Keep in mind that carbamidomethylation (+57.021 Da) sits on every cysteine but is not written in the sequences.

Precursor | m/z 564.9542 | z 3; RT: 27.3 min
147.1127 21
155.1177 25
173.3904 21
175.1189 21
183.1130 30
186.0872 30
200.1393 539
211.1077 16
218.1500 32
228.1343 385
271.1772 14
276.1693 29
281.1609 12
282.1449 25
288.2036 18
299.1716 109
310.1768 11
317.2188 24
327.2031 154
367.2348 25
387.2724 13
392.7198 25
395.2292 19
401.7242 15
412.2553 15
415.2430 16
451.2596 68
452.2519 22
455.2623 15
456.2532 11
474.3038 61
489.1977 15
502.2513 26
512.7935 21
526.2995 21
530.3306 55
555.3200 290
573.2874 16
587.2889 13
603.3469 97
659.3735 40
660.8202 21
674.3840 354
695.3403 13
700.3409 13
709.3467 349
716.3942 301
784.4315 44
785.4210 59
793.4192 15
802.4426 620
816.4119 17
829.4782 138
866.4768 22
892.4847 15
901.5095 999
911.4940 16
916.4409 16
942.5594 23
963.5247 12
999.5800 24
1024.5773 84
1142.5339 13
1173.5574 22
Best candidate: no confident match
Part of the spectrum fits: NIVQAESVIR/2 at m/z 564.82, with y1+ 175.1189, b2+ 228.1343, y2+ 288.2036, b3+ 327.2031, y3+ 387.2724, b4+ 455.2623, y4+ 474.3038, b5+ 526.2995, y5+ 603.3469, y6+ 674.3840, y7+ 802.4426, y8+ 901.5095

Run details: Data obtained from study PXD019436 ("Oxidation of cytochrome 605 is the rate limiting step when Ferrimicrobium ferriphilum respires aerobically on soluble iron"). Sample from Ferrimicrobium acidiphilum DSM 19497. Sample details: run type: fraction series; strain: DSM 19497; material: cells; fraction: basic reverse phase fraction 07. Enzymatic digestion was performed using trypsin. Acquired on Orbitrap Fusion with HCD.